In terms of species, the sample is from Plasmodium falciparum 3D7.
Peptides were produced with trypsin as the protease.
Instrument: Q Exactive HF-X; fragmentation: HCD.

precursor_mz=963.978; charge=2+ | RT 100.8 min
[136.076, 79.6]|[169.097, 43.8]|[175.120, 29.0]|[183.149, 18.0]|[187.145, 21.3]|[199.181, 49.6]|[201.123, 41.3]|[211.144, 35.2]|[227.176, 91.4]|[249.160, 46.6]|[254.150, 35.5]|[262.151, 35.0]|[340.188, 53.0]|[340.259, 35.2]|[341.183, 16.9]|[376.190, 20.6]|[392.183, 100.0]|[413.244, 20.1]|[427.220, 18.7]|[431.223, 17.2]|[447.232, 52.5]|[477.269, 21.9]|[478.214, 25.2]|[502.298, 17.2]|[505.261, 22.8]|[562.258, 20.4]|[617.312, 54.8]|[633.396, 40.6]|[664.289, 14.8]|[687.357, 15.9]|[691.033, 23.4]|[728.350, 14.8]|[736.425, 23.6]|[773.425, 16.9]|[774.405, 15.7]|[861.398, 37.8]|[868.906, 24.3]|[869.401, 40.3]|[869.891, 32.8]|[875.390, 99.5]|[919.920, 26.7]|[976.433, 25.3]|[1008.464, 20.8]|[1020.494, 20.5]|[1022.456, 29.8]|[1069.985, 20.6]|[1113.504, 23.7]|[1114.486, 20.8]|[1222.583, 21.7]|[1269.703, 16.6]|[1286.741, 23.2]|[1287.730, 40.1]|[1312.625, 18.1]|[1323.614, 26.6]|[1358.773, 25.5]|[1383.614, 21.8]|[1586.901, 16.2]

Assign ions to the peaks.
478.214: y4 | 664.289: y5 +W | 875.390: y7 +PN | 1022.456: y8 +F | 1222.583: y10 +SL | 1323.614: y11 +T | 392.183: b3 +YID | 505.261: b4 +I | 774.405: b7-H2O | 249.160: a2 | 477.269: a4 | 136.076: immonium Y

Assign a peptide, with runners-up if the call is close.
{"YIDIVTSLFPNWKDSE": 0.99}

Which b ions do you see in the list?
b3 and b4.

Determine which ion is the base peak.
The ion at m/z 392.183 is b3, corresponding to the first 3 residues (YID), charge 1+.

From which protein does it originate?
Acyl-CoA binding protein, putative (PF3D7_0810000, Q8IAT5), residues 75 to 90.

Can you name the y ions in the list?
y4, y5, y7, y8, y10 and y11.